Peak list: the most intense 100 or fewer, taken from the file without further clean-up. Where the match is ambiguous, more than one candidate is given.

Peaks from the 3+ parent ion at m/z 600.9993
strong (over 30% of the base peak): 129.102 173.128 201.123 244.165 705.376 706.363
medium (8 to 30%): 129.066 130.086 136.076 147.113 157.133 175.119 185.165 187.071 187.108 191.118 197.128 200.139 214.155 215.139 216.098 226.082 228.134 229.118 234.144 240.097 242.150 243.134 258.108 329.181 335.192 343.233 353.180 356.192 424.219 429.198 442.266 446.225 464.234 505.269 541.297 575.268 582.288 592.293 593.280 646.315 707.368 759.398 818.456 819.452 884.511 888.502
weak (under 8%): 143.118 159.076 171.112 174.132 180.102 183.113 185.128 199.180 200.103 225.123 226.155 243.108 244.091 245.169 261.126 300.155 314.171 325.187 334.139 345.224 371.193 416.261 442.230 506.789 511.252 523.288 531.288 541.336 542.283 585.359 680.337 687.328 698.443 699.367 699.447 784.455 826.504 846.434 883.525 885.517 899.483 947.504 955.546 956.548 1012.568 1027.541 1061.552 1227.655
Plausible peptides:
1) EQLAVSAFADALEIVPK, 0.99
Formula: C82H133N19O26
Calculated mass: 1799.9669 Da
Intensity explained: 29%
Bond coverage: 12 of 16
From protein: Thermosome subunit alpha (thsA, O26320)
Organism: Methanothermobacter thermautotrophicus
Precursor neutral mass: 1799.976 Da
Identified fragments: 129.102 is y(1)-H2O, 130.086 is y(1)-NH3, 147.113 is y(1), 226.155 is y(2)-H2O, 240.097 is b(2)-H2O, 244.165 is y(2), 245.169 is y(2) M+1, 258.108 is b(2), 300.155 is DAL internal, 314.171 is ALE internal, 329.181 is AVSA internal, 334.139 is FAD internal, 343.233 is y(3), 353.180 is b(3)-H2O, 371.193 is b(3), 424.219 is b(4)-H2O, 429.198 is DALE internal, 442.230 is b(4), 523.288 is b(5)-H2O, 541.297 is b(5), 585.359 is y(5), 698.443 is y(6), 699.367 is b(7), 699.447 is y(6) M+1, 846.434 is b(8), 884.511 is y(8), 885.517 is y(8) M+1, 955.546 is y(9), 956.548 is y(9) M+1
Looks chimeric with: NLQYFYTLIDDAVAR/3 at m/z 601.31, with 175.119 is y(1), 228.134 is b(2), 345.224 is y(3), 356.192 is b(3), 416.261 is y(4), 531.288 is y(5), 646.315 is y(6), 759.398 is y(7)

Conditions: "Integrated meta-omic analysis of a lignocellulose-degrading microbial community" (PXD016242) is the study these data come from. Recorded for this sample: organism: SEM1b microbial consortium (Ruminiclostridium thermocellum, Coprothermobacter proteolyticus, Methanothermobacter thermautotrophicus and others); material: cells from culture; medium: spruce cellulose medium; time: 23 h. Protease used: trypsin. Instrument used: Q Exactive. Fragmentation used: HCD.